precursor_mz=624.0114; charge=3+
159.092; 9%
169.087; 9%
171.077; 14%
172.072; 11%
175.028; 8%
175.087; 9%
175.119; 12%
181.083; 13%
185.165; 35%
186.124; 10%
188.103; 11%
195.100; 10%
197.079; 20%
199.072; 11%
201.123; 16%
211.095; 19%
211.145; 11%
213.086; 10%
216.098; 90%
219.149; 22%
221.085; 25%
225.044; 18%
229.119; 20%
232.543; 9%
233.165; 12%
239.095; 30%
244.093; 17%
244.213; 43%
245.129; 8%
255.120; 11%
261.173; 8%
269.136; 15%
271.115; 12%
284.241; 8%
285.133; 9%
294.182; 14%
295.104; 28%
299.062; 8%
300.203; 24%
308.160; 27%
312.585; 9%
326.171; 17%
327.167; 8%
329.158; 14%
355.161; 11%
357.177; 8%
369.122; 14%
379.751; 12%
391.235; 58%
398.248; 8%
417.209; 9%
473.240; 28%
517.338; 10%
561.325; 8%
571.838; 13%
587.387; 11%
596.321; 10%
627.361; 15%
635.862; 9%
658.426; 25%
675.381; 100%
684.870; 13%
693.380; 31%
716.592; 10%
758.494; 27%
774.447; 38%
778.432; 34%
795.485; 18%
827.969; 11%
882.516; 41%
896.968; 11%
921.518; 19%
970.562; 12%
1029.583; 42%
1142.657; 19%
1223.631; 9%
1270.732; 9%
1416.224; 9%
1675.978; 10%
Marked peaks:
| m/z | ion |
|---|---|
| 175.119 | y1+ |
| 587.387 | y5+ |
| 658.426 | y6+ |
| 795.485 | y7+ |
| 398.248 | y7++ |
| 882.516 | y8+ |
| 1029.583 | y9+ |
| 1142.657 | y10+ |
| 571.838 | y10++ |
| 1270.732 | y11+ |
| 635.862 | y11++ |
| 693.380 | y12++ |
| 778.432 | y14++ |
| 827.969 | y15++ |
| 216.098 | b2+ |
| 627.361 | y11-NH3++ |
| 684.870 | y12-NH3++ |
| 199.072 | b2-NH3+ |
| 355.161 | b4-NH3+ |
| 188.103 | a2+ |
| 357.177 | internal-IDQ |
Rank 1: TNVGIDQLFSHAISLVR
P(correct): 0.99
Elemental formula: C83H136N24O25
Mass error: +0.8 ppm
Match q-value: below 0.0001
Protein match: Rab family GTPase (EHI_012380, C4LTM9)
Position in protein: 153-169
Species: Entamoeba histolytica
Measured neutral mass: 1869.012 Da
Residues the ladder does not order: T1-N2, G4-I5, I13-V16

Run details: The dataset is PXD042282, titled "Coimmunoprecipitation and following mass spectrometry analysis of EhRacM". The biological source of the sample is Entamoeba histolytica HM-1:IMSS. Proteolysis was carried out with trypsin. The spectra were recorded on Orbitrap Fusion Lumos.